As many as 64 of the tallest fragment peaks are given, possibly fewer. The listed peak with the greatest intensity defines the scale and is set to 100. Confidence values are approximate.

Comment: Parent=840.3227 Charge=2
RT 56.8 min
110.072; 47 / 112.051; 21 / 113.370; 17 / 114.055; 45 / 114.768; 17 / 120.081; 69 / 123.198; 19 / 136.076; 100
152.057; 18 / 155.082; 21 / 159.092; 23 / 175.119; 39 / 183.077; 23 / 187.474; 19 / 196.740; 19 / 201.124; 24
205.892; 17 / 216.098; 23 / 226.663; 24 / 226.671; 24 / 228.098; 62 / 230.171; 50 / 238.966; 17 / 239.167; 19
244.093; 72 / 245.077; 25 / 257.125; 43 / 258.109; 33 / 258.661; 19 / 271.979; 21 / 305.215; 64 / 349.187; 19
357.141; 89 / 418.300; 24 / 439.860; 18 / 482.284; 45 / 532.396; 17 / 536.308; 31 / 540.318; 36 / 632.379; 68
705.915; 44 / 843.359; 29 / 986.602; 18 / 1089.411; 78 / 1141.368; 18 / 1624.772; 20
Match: [+42.0106]-ANEAYPC[+45.9877]PC[+45.9877]DIGHR
Estimated probability: 0.99
PTMs: acetylation on the N-terminus, methylthio (MMTS) blocking on C7 and methylthio (MMTS) blocking on C9; Precursor error: -3.1 ppm; Matched intensity: 34%; Backbone bonds with an ion: 7 of 13; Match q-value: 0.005; Protein's organism: Homo sapiens; Neutral mass: 1678.631 Da
Annotation: 110.072 -> imm H, 114.055 -> b1, 136.076 -> imm Y, 175.119 -> y1, 228.098 -> b2, 357.141 -> b3, 482.284 -> y4, 843.359 -> y7, 1089.411 -> y9

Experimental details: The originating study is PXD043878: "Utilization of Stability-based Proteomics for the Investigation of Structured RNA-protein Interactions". Sample: Homo sapiens. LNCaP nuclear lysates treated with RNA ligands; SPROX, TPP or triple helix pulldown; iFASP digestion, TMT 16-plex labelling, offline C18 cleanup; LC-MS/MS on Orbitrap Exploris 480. Conditions of this sample: strain: LNCaP; material: nuclear lysate. The proteins had been digested by trypsin. Acquisition details: instrument Orbitrap Exploris 480, fragmentation HCD.